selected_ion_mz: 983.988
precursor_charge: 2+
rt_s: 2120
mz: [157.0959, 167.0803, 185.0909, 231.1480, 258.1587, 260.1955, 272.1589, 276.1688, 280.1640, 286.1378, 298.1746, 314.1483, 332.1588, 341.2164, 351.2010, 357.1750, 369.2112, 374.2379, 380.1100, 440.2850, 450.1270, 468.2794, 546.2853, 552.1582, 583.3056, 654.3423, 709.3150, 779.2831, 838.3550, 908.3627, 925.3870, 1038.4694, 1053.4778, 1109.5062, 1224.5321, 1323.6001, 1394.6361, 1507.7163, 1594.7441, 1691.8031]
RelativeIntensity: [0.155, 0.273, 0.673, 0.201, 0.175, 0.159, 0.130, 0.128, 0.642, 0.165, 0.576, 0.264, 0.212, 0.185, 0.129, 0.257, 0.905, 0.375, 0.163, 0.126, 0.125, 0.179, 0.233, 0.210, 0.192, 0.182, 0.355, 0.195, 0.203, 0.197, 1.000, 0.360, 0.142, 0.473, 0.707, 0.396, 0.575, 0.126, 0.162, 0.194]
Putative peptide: KFPSIAVDAISEM[+31.9898]GDNLK
Match confidence: 90%
Mods: dioxidation on M13
Calculated monoisotopic mass: 1965.9717 Da
Intensity explained: 89%
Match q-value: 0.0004
From protein: Thioredoxin peroxidase (Fjoh_2117, A5FI28)
Location: 7-24
Organism: Flavobacterium johnsoniae
Precursor neutral mass: 1965.961 Da
Residues whose order the peaks leave open: K1-F2, G14-D15, L17-K18
Ion assignments: 157.0959: internal PS-CO; 167.0803: internal PS-H2O; 185.0909: internal PS; 258.1587: b2-H2O; 260.1955: y2; 272.1589: internal SIA; 276.1688: b2; 280.1640: internal PSI-H2O; 286.1378: internal AVD; 298.1746: internal PSI; 314.1483: internal FPS-H2O; 332.1588: internal FPS; 357.1750: internal AVDA; 369.2112: internal PSIA; 374.2379: y3; 380.1100: internal SEM[+31.9898]; 450.1270: internal M[+31.9898]GDN; 468.2794: internal PSIAV; 546.2853: y5; 583.3056: internal PSIAVD; 709.3150: y6; 838.3550: y7; 908.3627: y8-NH3; 925.3870: y8; 1038.4694: y9; 1109.5062: y10; 1224.5321: y11; 1323.6001: y12; 1394.6361: y13; 1507.7163: y14; 1594.7441: y15; 1691.8031: y16

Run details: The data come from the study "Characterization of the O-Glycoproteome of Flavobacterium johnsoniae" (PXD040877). The sample comes from Flavobacterium johnsoniae UW101. Sample conditions: strain: UW101; material: soluble fraction; extract: SDS-PAGE gel bands, trypsin digest. Peptides were generated by digestion with trypsin. Measured on Orbitrap Fusion Lumos.